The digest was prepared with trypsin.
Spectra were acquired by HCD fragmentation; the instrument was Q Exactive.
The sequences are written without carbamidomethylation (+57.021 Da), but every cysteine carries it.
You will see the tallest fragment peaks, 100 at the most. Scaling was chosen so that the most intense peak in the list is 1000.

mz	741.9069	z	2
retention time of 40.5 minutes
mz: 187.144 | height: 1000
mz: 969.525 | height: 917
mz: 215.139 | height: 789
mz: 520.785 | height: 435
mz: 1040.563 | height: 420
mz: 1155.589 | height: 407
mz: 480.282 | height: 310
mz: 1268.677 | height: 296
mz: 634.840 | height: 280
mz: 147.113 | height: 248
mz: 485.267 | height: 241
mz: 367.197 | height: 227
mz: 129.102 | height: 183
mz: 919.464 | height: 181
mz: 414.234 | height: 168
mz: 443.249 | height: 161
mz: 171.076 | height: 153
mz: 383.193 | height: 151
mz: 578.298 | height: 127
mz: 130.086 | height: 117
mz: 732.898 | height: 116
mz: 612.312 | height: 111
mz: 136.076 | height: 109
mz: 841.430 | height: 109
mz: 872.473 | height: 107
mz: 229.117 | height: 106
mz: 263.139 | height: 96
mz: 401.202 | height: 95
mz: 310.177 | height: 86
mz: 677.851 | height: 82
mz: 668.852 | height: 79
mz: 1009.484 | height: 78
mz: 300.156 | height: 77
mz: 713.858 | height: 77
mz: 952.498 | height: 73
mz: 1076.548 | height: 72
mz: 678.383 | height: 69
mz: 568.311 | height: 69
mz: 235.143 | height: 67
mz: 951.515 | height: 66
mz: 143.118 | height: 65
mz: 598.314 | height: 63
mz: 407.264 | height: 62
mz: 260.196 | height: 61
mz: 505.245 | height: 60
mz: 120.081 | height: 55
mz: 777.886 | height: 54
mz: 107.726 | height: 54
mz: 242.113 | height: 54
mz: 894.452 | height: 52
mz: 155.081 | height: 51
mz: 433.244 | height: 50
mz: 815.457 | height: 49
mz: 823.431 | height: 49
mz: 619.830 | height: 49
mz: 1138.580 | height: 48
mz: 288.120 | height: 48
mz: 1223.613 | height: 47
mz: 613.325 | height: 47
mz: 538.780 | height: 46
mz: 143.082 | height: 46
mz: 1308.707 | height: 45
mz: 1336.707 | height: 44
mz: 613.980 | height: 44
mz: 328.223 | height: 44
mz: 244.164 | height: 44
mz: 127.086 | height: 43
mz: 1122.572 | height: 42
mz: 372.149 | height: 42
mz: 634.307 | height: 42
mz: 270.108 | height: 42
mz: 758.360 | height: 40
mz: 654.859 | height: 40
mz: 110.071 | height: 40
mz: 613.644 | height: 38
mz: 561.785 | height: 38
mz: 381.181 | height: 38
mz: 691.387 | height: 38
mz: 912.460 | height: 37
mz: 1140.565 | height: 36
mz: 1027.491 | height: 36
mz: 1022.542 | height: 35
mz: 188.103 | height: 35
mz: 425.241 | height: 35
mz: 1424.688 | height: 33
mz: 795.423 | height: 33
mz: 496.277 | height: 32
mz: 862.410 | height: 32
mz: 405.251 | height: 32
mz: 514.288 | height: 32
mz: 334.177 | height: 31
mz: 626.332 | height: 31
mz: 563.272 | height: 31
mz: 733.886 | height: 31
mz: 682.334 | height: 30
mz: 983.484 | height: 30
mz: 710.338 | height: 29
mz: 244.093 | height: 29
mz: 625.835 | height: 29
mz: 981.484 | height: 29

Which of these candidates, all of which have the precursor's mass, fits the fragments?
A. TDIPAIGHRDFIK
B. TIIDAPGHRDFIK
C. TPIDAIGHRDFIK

Select B (TIIDAPGHRDFIK). Looking at matched b and y ions, we get 13 for A, 24 for B and 13 for C.

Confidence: 0.99
Ion assignments:
H immonium: 110.071
F immonium: 120.081
internal-PG-CO: 127.086
y(1)-H2O: 129.102
y(1)-NH3: 130.086
y(1): 147.113
internal-PG: 155.081
a(2): 187.144
b(2): 215.139
internal-ID: 229.117
y(2): 260.196
internal-IDA: 300.156
b(3): 328.223
y(3): 407.264
b(4)-H2O: 425.241
b(4): 443.249
y(8) 2+: 485.267
b(5)-H2O: 496.277
b(5): 514.288
y(9) 2+: 520.785
b(10) 2+: 538.780
internal-PGHRD: 563.272
y(10) 2+: 578.298
b(11) 2+: 612.312
y(11)-H2O 2+: 625.835
y(11)-NH3 2+: 626.332
y(11) 2+: 634.840
b(12) 2+: 668.852
y(12) 2+: 691.387
internal-PGHRDF: 710.338
parent-H2O 2+: 732.898
y(6): 815.457
y(7): 872.473
y(8)-H2O: 951.515
y(8)-NH3: 952.498
y(8): 969.525
y(9): 1040.563
b(10): 1076.548
y(10): 1155.589
b(11): 1223.613
y(11): 1268.677
a(12): 1308.707
b(12): 1336.707